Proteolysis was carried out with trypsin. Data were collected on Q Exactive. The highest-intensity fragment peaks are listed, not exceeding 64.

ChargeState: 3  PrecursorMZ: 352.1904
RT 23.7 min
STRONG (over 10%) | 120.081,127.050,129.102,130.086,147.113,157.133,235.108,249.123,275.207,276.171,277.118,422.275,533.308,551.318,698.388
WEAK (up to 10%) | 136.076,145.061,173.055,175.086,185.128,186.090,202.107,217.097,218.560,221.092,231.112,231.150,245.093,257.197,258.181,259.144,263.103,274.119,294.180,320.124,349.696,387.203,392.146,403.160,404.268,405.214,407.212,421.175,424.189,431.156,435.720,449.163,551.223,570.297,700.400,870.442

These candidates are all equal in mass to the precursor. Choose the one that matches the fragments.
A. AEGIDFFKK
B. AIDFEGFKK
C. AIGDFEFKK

AIGDFEFKK (C). Number of matched b and y ions: 3 for A, 6 for B and 10 for C.

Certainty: 0.99
Annotation:
immonium F 120.08
y1-H2O 129.10
y1-NH3 130.09
int. GD-CO 145.06
y1 147.11
a2 157.13
int. GD 173.06
b2 185.13
int. DF-CO 235.11
int. FE-CO 249.12
y2-H2O 257.20
y2-NH3 258.18
int. DF 263.10
y2 275.21
int. FK 276.17
int. FE 277.12
int. GDF 320.12
y5^2+ 349.70
int. EFK-H2O 387.20
int. DFE 392.15
y3-H2O 404.27
int. EFK 405.21
y6^2+ 407.21
y3 422.28
int. FEF 424.19
y7^2+ 435.72
int. GDFE 449.16
y4-H2O 533.31
y4 551.32
y5 698.39
y7 870.44